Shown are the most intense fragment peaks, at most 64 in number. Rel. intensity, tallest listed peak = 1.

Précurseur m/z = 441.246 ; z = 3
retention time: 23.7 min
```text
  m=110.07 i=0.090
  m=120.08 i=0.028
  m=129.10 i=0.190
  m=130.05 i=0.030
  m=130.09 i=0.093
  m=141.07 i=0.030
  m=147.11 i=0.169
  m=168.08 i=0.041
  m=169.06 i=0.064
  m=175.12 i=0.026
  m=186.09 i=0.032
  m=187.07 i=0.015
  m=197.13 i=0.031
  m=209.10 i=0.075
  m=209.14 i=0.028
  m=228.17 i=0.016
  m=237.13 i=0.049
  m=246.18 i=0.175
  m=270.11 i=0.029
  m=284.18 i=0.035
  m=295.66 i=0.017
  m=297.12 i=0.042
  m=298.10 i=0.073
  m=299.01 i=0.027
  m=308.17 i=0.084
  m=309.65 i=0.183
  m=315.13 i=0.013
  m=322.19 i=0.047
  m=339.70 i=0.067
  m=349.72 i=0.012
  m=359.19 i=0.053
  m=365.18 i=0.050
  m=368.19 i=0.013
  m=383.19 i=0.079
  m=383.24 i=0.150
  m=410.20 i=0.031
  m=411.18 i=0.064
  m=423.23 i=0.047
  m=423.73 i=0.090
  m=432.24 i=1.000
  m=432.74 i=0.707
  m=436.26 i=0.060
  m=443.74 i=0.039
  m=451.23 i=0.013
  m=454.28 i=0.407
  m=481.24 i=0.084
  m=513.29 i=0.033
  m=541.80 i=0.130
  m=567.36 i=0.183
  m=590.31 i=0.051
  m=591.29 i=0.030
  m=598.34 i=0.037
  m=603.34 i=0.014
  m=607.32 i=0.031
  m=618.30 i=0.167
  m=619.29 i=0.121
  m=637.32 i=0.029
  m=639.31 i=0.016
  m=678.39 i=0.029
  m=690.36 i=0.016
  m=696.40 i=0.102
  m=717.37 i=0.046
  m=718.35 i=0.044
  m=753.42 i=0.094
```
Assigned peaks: 147.11 is y1 +K; 246.18 is y2 +V; 383.24 is y3 +H; 454.28 is y4 +A; 567.36 is y5 +I; 284.18 is y5^2; 696.40 is y6 +E; 753.42 is y7 +G; 129.10 is y1-H2O; 130.09 is y1-NH3; 228.17 is y2-H2O; 678.39 is y6-H2O; 339.70 is y6-H2O^2; 432.24 is y8-H2O^2; 432.74 is y8-NH3^2; 169.06 is internal GE-H2O; 186.09 is internal QG; 187.07 is internal GE; 209.10 is internal AH; 209.14 is internal HV-CO; 237.13 is internal HV; 297.12 is internal QGE-H2O; 308.17 is internal AHV; 315.13 is internal QGE; 322.19 is internal IAH; 451.23 is internal EIAH; 110.07 is imm H
Peptide matches: {"[+43.0058]-QRLQGEIAHVK": "90%"}
Modified residues: carbamylation on the N-terminus
Explained intensity: 68%
Bond coverage: 7 of 10
Neutral mass: 1320.716 Da

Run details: The sample under study is from Homo sapiens. Fragmented using HCD.